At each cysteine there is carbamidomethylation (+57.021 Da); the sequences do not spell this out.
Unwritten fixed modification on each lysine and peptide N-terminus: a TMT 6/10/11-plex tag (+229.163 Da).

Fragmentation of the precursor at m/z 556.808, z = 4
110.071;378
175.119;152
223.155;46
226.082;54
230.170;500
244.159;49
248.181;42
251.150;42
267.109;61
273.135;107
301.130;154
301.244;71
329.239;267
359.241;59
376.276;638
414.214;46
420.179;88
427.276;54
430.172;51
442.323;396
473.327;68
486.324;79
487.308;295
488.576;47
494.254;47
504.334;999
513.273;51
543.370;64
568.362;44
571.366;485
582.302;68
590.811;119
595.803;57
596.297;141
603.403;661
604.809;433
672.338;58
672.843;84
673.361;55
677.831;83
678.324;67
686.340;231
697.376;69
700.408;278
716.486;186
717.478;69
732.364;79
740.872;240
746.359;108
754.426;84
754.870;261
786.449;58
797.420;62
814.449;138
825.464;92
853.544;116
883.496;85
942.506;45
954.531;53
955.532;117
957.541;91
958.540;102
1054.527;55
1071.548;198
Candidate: VLEENQEHYHIVQK (0.99)
Elemental formula: C94[13C]8H160N24[15N]2O29 | Calculated mass: 2223.2054 Da | Bond coverage: 13 of 13 | Precursor neutral mass: 2223.203 Da | Order not fixed by the main ion series: none
Fragment matches: imm(H) 110.071 | internal-HI-CO 223.155 | tag ion 230.170 | y2-NH3^2+ 244.159 | internal-HI 251.150 | internal-EH 267.109 | internal-HY-CO 273.135 | internal-HY 301.130 | a1 301.244 | b1 329.239 | y1 376.276 | internal-YHI 414.214 | y5^2+ 427.276 | internal-EHY 430.172 | b2 442.323 | y2-H2O 486.324 | y2-NH3 487.308 | y2 504.334 | a3 543.370 | b3 571.366 | b8-H2O^2+ 595.803 | b8-NH3^2+ 596.297 | y3 603.403 | b8^2+ 604.809 | b9-NH3^2+ 677.831 | b9^2+ 686.340 | y9-NH3^2+ 697.376 | b4 700.408 | y4 716.486 | b10-NH3^2+ 746.359 | b10^2+ 754.870 | b5-NH3 797.420 | b5 814.449 | y5 853.544 | b6 942.506 | b7-NH3 1054.527 | b7 1071.548

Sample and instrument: Species in the dataset: Homo sapiens and Mus musculus. Sample details: method: TMT isobaric labelling, high pH reversed-phase fractionation, nanoLC-MS/MS DDA; fraction: fraction 10. Protease: trypsin. The data were collected using HCD fragmentation.